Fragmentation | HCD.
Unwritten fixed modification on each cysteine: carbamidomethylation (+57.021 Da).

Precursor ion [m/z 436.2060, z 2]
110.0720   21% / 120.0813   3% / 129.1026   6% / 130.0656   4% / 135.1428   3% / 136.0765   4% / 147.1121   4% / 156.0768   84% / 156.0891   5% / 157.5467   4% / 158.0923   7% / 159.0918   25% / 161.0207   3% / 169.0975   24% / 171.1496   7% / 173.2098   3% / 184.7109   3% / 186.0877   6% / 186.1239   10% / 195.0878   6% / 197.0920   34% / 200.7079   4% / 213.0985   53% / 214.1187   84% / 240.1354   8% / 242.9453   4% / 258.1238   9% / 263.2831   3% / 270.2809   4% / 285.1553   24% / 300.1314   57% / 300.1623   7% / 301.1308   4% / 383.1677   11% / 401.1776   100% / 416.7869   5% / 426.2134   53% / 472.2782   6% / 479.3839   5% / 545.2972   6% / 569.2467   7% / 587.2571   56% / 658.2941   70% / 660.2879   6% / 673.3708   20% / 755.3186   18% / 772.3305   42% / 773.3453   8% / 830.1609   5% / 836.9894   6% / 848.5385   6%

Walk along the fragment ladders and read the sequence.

The neutral mass of the precursor (m/z 436.2060, 2+) is 870.397 Da.

y series, read from the C-terminus, starting from water plus a proton (19.018):
y1 156.0768: +137.0590 = H
y2 213.0985: +57.0217 = G
y3 300.1314: +87.0329 = S
y4 401.1776: +101.0462 = T
y5 587.2571: +186.0795 = W
y6 658.2941: +71.0370 = A
y7 772.3305: +114.0364 = N
Taking the last y ion from MH+ leaves 99.07 = V

The b series goes from the N-terminus, and its starting value is a proton (1.007):
b2 214.1187: +213.1114 = perhaps G + R, or N + V (order unknown)
b3 285.1553: +71.0366 = A

We match the spectrum to VNAWTSGH, calculated mass 870.398 Da.

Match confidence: very high
Peak assignments:
110.0720 → immonium H
156.0768 → y(1)
158.0923 → internal NA-CO
159.0918 → immonium W
186.0877 → internal NA
186.1239 → a(2)
195.0878 → y(2)-H2O
197.0920 → b(2)-NH3
213.0985 → y(2)
214.1187 → b(2)
258.1238 → internal AW
285.1553 → b(3)
300.1314 → y(3)
383.1677 → y(4)-H2O
401.1776 → y(4)
569.2467 → y(5)-H2O
587.2571 → y(5)
658.2941 → y(6)
772.3305 → y(7)